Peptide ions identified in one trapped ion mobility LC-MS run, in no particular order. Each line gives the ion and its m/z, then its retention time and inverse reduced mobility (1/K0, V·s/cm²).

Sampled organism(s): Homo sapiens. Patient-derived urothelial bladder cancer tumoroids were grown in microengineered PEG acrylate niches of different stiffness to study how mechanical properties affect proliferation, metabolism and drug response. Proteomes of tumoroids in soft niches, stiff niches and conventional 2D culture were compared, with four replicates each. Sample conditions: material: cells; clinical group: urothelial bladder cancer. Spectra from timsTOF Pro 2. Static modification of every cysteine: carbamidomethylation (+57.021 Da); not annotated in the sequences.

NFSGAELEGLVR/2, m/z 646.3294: 32.6 min, 1/K0 0.905
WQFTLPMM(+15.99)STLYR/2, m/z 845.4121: 40.5 min, 1/K0 1.042
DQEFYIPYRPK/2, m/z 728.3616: 27.4 min, 1/K0 0.975
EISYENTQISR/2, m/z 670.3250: 16.4 min, 1/K0 0.914
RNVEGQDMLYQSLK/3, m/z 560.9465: 22.7 min, 1/K0 0.816
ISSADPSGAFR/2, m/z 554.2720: 15.9 min, 1/K0 0.828
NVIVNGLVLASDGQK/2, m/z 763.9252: 32.3 min, 1/K0 1.066